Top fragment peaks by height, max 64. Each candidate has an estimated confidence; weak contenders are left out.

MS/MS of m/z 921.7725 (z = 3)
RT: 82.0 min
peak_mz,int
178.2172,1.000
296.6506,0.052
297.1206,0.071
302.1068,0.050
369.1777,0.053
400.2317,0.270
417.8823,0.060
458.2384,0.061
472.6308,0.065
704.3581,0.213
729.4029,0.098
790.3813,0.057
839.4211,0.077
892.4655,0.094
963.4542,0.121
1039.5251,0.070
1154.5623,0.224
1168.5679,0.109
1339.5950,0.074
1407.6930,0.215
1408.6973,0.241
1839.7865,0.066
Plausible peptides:
  QNADPSLISWDEPGVDFYSK(+114.04)PAGR 90%
Precursor mass error: +0.7 ppm | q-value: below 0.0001 | Protein: Phosphatidylinositol 4-phosphate 3-kinase C2 domain-containing subunit beta (PIK3C2B, O00750) | Organism: Homo sapiens | Observed mass: 2762.296 Da | Order not shown by the fragments: Q1-I8, S9-E12, P13-V15, S19-K20, P21-R24
Fragment matches: 297.1206 b3-NH3+; 369.1777 int(PGVD); 400.2317 y4+; 704.3581 y12++; 729.4029 y6+; 839.4211 b8+; 892.4655 y7+; 1039.5251 y8+; 1154.5623 y9+; 1339.5950 b12-NH3+; 1407.6930 y12+; 1408.6973 y12+ isotope

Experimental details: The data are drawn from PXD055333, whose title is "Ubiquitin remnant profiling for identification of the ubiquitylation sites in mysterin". The sample was obtained from Homo sapiens. Experimental condition: strain: HEK293T; material: cells; extract: K-ε-GG ubiquitin remnant peptide enrichment. Proteolysis: trypsin. Mass spectrometer Orbitrap Fusion Lumos, fragmentation HCD.